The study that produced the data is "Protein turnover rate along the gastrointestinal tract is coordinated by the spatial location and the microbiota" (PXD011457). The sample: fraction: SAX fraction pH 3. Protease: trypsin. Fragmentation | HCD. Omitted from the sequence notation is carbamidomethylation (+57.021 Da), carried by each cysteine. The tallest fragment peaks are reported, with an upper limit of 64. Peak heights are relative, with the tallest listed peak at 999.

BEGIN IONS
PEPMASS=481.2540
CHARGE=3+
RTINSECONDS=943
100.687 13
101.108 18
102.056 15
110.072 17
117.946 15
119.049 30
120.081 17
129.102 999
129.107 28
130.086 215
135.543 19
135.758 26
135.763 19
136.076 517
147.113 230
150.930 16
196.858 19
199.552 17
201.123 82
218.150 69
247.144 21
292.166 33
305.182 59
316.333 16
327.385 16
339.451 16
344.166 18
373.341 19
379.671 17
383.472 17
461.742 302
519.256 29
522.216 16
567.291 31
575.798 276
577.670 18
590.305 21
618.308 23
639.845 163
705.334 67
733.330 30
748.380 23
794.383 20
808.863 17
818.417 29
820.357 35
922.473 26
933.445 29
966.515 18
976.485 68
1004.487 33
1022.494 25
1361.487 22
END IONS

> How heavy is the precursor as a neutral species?
Taking the proton mass 1.00728 off the m/z and then multiplying by 3 gives 1440.740 Da.

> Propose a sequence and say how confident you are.
YKLDCRTSLSAK
Estimated probability: 0.99

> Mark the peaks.
147.11,y1
218.15,y2
305.18,y3
922.47,y8
461.74,y8 2+
519.26,y9 2+
575.80,y10 2+
639.85,y11 2+
292.17,b2
129.10,y1-H2O
130.09,y1-NH3
201.12,y2-NH3
101.11,imm. K
136.08,imm. Y

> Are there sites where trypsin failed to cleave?
No cut occurred after K2 and R6, so the count is 2.